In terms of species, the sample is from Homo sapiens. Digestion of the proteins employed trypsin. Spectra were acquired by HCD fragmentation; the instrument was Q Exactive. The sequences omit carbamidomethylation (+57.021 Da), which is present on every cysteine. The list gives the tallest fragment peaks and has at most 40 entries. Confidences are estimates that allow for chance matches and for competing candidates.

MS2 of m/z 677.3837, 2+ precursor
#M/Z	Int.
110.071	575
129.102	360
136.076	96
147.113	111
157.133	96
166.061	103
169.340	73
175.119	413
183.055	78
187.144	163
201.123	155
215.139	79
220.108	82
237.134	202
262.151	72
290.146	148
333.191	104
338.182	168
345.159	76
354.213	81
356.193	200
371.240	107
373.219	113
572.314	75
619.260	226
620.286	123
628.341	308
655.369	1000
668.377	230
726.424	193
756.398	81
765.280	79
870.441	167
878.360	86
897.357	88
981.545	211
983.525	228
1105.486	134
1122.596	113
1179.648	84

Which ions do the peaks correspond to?
mz,ion
175.119,y1 +R
373.219,y3 +PT
628.341,y6 +PGT
756.398,y7 +Q
870.441,y8 +N
983.525,y9 +L
215.139,b2 +TL
371.240,b3 +R
726.424,b6 +LNQ
981.545,b9 +PGT
1179.648,b11 +PT
356.193,y3-NH3
1122.596,y10-NH3
354.213,b3-NH3
187.144,a2
668.377,precursor-H2O^2

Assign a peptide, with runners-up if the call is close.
{"TLRLNQPGTPTR": "99%"}

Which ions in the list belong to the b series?
b2, b3, b6, b9 and b11.